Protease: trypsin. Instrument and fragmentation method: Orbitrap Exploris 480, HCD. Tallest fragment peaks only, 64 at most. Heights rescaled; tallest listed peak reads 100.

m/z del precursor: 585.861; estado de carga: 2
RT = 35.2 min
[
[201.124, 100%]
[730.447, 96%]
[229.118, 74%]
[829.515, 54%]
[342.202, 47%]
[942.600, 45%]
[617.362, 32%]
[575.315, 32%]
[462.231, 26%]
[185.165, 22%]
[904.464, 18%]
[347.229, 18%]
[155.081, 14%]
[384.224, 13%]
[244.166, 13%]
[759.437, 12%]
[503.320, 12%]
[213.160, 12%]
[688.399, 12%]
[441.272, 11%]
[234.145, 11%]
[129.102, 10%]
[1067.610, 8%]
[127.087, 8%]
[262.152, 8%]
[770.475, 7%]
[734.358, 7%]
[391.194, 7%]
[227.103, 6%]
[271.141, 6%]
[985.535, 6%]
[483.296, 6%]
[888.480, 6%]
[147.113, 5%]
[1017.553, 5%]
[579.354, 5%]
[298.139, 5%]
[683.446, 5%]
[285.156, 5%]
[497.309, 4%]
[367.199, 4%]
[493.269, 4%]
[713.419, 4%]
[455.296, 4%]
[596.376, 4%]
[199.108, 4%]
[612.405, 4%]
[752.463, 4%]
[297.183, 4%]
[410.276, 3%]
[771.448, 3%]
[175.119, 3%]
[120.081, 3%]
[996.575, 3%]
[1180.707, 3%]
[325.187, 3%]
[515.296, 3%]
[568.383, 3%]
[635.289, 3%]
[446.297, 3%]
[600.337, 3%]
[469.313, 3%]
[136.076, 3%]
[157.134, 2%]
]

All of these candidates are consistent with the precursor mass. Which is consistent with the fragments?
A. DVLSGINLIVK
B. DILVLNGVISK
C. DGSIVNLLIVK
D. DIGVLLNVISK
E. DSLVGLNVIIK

The answer is B. Matched b and y ion counts: 1 for A, 12 for B, 1 for C, 6 for D and 1 for E.

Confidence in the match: 99%
Peak annotations:
201.124 a2
730.447 y7
229.118 b2
829.515 y8
342.202 b3
942.600 y9
617.362 y6
185.165 internal LV-CO
347.229 y3
384.224 internal VLNG
503.320 y5
213.160 internal LV
441.272 b4
234.145 y2
129.102 y1-H2O
271.141 internal NGV
147.113 y1
285.156 internal LNG
713.419 y7-NH3
446.297 y4
600.337 y6-NH3